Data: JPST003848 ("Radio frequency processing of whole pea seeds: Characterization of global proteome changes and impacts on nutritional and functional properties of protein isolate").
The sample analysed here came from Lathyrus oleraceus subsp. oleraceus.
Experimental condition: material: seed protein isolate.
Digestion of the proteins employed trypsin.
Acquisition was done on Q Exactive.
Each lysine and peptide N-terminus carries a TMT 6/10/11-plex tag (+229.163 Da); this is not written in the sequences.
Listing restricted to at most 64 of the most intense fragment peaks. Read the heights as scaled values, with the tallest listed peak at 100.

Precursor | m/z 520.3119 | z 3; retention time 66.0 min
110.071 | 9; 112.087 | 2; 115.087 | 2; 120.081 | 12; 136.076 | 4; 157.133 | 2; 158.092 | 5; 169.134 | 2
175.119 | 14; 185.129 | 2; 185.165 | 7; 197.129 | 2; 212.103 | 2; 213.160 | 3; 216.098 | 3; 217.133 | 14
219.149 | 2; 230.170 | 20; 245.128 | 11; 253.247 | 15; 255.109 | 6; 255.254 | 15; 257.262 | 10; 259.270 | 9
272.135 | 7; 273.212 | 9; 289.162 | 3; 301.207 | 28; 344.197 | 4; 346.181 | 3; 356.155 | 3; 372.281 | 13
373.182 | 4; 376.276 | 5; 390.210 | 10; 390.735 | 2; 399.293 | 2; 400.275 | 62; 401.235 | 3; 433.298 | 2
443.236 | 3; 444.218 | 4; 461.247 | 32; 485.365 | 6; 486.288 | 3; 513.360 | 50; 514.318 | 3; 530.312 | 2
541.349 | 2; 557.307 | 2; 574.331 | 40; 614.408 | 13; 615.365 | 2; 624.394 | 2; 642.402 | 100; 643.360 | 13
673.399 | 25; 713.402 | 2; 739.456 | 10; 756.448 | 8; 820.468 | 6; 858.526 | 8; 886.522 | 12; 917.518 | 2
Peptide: AVIEPFVIATNR
Match probability: 99%
Molecular formula: C69[13C]4H120N17[15N]O19
Monoisotopic mass: 1557.9082 Da
Matched intensity: 80%
Backbone bonds with an ion: 11 of 11
Specificity: one end was not made by the enzyme
Residues whose order the peaks leave open: none
Labelled peaks: 112.087 [imm(R-17)]; 120.081 [imm(F)]; 157.133 [IA-28 internal]; 158.092 [y1-17]; 175.119 [y1]; 185.129 [IA internal]; 185.165 [VI-28 internal]; 213.160 [VI internal]; 216.098 [TN internal]; 217.133 [PF-28 internal]; 230.170 [whole tag]; 245.128 [PF internal]; 272.135 [y2-17]; 273.212 [a1]; 289.162 [y2]; 301.207 [b1]; 344.197 [PFV internal]; 372.281 [a2]; 373.182 [y3-17]; 390.210 [y3]; 400.275 [b2]; 443.236 [y4-18]; 444.218 [y4-17]; 461.247 [y4]; 485.365 [a3]; 513.360 [b3]; 557.307 [y5-17]; 574.331 [y5]; 614.408 [a4]; 624.394 [b4-18]; 642.402 [b4]; 673.399 [y6]; 739.456 [b5]; 820.468 [y7]; 858.526 [a6]; 886.522 [b6]; 917.518 [y8]